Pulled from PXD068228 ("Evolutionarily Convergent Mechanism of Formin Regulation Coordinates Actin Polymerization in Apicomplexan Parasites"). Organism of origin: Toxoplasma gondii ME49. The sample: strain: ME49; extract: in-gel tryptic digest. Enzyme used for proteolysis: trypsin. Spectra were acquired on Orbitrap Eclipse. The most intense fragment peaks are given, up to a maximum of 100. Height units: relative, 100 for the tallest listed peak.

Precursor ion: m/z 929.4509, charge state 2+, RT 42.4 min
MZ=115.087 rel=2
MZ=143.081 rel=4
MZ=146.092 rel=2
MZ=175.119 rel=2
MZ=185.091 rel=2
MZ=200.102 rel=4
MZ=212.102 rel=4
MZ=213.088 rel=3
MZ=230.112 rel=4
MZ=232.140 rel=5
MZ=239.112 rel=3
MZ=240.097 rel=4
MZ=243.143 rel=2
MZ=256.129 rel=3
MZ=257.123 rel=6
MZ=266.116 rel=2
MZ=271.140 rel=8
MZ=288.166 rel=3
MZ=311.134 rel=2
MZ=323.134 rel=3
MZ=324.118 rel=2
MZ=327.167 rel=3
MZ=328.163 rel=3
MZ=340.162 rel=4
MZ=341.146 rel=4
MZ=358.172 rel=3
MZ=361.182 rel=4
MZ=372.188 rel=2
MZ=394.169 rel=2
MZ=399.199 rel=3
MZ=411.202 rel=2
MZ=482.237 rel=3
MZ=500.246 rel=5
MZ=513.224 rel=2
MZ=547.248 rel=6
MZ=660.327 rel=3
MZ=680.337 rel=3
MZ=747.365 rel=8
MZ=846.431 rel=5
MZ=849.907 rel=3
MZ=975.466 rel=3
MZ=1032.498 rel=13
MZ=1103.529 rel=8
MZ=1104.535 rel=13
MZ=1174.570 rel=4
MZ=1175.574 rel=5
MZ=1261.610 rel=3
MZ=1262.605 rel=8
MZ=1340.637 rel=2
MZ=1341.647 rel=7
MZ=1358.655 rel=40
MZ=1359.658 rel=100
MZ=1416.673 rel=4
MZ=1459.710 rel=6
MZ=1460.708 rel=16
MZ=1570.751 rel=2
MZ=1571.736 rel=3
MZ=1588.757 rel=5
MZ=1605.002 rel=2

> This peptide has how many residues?
19 residues in total.

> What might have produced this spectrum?
AAQQTPSAAGEVSLGEEGR
Conf.: 99%
Other candidates: n/a

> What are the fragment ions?
y14 = 1358.655, y10 = 1032.498, y7 = 747.365, y11 = 1103.529, b3 = 271.140, y14-NH3 = 1341.647, y5 = 547.248, y15 = 1459.710, y8 = 846.431, b5 = 500.246, y2 = 232.140, y12 isotope = 1175.574, b2 = 143.081, y3 = 361.182, SAA internal = 230.112, y12 = 1174.570, AAG internal = 200.102, SAA-H2O internal = 212.102, QQT-H2O internal = 340.162, QTP internal = 327.167, b5-H2O = 482.237, b4 = 399.199, PSA internal = 256.129, y17-NH3++ = 849.907, y6 = 660.327, y9 = 975.466, QQT internal = 358.172, y13 = 1261.610, AQQ internal = 328.163, y1 = 175.119, a2 = 115.087, y16-NH3 = 1570.751, y14-H2O = 1340.637, a3 = 243.143

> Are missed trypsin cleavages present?
Zero.

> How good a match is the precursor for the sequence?
Theoretical m/z = 929.4505, thus error = +0.4 ppm.

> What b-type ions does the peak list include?
b2, b3, b4 and b5.